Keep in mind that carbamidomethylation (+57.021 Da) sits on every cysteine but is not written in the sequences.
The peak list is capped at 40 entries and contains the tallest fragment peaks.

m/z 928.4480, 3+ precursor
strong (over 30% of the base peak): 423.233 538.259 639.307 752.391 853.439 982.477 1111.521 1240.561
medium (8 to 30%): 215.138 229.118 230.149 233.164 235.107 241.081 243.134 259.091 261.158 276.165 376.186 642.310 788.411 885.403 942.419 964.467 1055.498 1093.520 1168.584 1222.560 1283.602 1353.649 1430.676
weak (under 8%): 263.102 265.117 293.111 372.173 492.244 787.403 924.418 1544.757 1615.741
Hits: {"TKDFTYEGILDFIEEETLTDFTR": "99%"}
Elemental formula: C126H187N27O44
Calculated monoisotopic mass: 2782.3225 Da
Matched intensity: 97%
Bond coverage: 17 of 22
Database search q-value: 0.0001
Protein: Thioredoxin domain-containing protein (TRIADDRAFT_60230, B3S7N1)
Location: 388-410
Residues whose order the peaks leave open: T1-K2, D3-F4, T5-E7, T22-R23
Peak assignments:
ion	m/z
int(TL)	215.14
int(LD)	229.12
b2	230.15
int(FI-CO)	233.16
int(DF-CO)	235.11
int(EE-H2O)	241.08
int(IE)	243.13
int(EE)	259.09
int(FI)	261.16
int(DF)	263.10
int(TY)	265.12
y2	276.17
int(YE)	293.11
int(IEE)	372.17
int(LDF)	376.19
y3	423.23
b4	492.24
y4	538.26
y5	639.31
b11++	642.31
y6	752.39
y7	853.44
b7	885.40
b8	942.42
y8-H2O	964.47
y8	982.48
b9	1055.50
y9-H2O	1093.52
y9	1111.52
b10	1168.58
y10-H2O	1222.56
y10	1240.56
b11	1283.60
y11	1353.65
b12	1430.68
y13	1615.74

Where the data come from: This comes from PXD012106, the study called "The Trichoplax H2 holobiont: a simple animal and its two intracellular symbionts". Sample origin: Trichoplax sp. H2. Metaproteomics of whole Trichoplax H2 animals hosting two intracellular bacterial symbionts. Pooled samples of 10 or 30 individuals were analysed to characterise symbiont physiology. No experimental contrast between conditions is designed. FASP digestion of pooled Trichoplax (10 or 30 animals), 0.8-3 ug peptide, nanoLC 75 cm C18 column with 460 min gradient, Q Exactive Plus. Experimental condition: material: whole animals. The protein sample was treated with trypsin for digestion. Precursors were fragmented using HCD.